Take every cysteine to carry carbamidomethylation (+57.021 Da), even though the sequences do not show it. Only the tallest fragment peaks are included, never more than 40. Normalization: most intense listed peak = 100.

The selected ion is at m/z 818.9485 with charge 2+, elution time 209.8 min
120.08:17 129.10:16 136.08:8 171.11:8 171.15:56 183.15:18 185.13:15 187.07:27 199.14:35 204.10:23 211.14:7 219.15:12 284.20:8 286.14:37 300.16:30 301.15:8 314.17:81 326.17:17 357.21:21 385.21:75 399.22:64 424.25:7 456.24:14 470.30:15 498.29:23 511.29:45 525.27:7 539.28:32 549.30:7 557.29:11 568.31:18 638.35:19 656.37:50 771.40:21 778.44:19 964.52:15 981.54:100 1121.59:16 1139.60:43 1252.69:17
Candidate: VVDALGTPIDGKGPINA
Posterior probability: 99%
Modified residues: none; Molecular formula: C72H121N19O24; Precursor error: -0.5 ppm; Share of listed intensity explained: 85%; Bond coverage: 8 of 16; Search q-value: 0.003; Source protein: ATP synthase subunit alpha (TRIADDRAFT_63713, B3RR48); Residues: 51-67; Precursor neutral mass: 1635.882 Da; Specificity: one end was not made by the enzyme; Order not fixed by the main ion series: G6-T7, P8-I9, G11-I15, N16-A17
Labelled peaks: 981.54 b10, 314.17 b3, 385.21 b4, 399.22 internal VDAL, 171.15 a2, 656.37 b7, 511.29 internal PIDGK, 1139.60 y12, 286.14 internal VDA, 199.14 b2, 300.16 y3-NH3, 187.07 y2-NH3, 498.29 b5, 204.10 y2, 357.21 a4, 771.40 y8, 638.35 b7-H2O, 183.15 internal PI-CO, 568.31 internal PIDGKG, 326.17 internal PID, 1252.69 y13, 1121.59 y12-H2O, 185.13 internal AL, 964.52 y10-NH3, 470.30 a5, 171.11 internal LG, 301.15 internal DGK, 211.14 internal PI

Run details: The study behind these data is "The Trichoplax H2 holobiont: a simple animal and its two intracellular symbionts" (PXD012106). Origin (species): Trichoplax sp. H2. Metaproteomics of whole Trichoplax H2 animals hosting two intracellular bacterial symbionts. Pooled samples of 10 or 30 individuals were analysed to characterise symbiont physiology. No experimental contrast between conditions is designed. Conditions of this sample: material: whole animals. enzyme=trypsin. Data were collected with HCD fragmentation on Q Exactive.